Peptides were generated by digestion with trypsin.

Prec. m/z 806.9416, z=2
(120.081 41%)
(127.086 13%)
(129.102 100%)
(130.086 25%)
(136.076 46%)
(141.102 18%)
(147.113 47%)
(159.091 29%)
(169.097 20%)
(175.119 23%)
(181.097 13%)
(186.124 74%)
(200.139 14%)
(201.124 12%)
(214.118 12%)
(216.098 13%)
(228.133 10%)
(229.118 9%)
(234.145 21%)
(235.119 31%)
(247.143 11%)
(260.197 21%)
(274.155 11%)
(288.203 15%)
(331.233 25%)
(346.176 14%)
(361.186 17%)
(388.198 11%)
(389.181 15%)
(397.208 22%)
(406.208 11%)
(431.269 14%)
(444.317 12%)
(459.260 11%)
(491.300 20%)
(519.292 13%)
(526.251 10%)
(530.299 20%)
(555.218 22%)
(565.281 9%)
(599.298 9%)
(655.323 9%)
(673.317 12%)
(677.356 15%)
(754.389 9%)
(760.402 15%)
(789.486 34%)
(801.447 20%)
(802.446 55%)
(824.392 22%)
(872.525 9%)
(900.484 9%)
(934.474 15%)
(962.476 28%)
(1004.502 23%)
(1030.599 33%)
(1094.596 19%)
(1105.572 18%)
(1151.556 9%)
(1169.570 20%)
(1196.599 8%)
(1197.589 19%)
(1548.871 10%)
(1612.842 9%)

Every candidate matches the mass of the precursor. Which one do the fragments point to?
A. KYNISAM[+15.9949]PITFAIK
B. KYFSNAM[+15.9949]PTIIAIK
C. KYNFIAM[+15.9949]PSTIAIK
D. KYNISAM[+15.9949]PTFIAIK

D, that is, KYNISAM[+15.9949]PTFIAIK. Number of matched b and y ions: 9 for A, 6 for B, 7 for C and 11 for D.

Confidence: 0.99
Peak assignments: 147.113 is y1, 260.197 is y2, 331.233 is y3, 444.317 is y4, 789.486 is y7, 1094.596 is y10, 406.208 is b3, 519.292 is b4, 677.356 is b6, 824.392 is b7, 1169.570 is b10, 129.102 is y1-H2O, 130.086 is y1-NH3, 872.525 is y8-CH4SO, 1030.599 is y10-CH4SO, 274.155 is b2-H2O, 388.198 is b3-H2O, 389.181 is b3-NH3, 760.402 is b7-CH4SO, 1105.572 is b10-CH4SO, 1151.556 is b10-H2O, 491.300 is a4, 346.176 is int. PTF, 459.260 is int. PTFI, 530.299 is int. PTFIA, 120.081 is imm. F, 136.076 is imm. Y